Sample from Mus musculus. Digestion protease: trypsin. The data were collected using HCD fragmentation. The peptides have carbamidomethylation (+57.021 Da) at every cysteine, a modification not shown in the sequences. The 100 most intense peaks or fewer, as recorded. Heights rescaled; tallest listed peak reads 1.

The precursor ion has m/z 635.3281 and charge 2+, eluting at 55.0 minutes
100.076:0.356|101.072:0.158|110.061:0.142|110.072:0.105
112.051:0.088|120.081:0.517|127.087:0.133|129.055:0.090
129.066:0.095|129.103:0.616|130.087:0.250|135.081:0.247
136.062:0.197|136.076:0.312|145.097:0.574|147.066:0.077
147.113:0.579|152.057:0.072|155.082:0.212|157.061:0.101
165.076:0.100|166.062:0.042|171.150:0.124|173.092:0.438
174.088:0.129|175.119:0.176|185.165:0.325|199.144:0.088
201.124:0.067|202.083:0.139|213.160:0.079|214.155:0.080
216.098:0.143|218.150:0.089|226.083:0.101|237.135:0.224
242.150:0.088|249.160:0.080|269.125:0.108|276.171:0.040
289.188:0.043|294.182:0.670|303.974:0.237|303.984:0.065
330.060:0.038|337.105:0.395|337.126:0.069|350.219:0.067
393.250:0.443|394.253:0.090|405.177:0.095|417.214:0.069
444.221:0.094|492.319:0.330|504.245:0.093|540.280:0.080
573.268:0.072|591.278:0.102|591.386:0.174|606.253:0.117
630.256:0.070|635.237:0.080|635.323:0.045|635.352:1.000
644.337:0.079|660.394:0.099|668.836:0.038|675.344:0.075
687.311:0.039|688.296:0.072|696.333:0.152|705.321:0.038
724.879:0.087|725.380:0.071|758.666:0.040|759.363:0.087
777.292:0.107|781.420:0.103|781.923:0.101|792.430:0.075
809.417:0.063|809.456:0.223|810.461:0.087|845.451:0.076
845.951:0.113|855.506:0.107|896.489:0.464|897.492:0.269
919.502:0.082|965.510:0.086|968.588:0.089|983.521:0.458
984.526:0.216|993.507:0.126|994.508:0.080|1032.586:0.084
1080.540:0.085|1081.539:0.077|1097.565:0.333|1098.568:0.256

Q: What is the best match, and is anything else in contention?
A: ATNSSW[+31.9898]VVVFK - 90%

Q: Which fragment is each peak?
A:
m/z 120.081: Imm-F
m/z 129.103: y1-H2O
m/z 130.087: y1-NH3
m/z 145.097: a2
m/z 147.113: y1
m/z 155.082: b2-H2O
m/z 171.150: int VV-CO
m/z 173.092: b2
m/z 174.088: int NS-CO
m/z 199.144: int VV
m/z 202.083: int NS
m/z 216.098: int TN
m/z 269.125: b3-H2O
m/z 276.171: y2-H2O
m/z 294.182: y2
m/z 393.250: y3
m/z 394.253: y3 isotope
m/z 405.177: int SW[+31.9898]V
m/z 417.214: int W[+31.9898]VV
m/z 492.319: y4
m/z 504.245: int SW[+31.9898]VV
m/z 540.280: y9-H2O^2+
m/z 591.386: y5
m/z 792.430: y6-NH3
m/z 809.456: y6
m/z 810.461: y6 isotope
m/z 896.489: y7
m/z 897.492: y7 isotope
m/z 965.510: y8-H2O
m/z 983.521: y8
m/z 984.526: y8 isotope
m/z 1080.540: y9-NH3
m/z 1081.539: y9-NH3 isotope
m/z 1097.565: y9
m/z 1098.568: y9 isotope

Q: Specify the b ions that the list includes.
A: b2.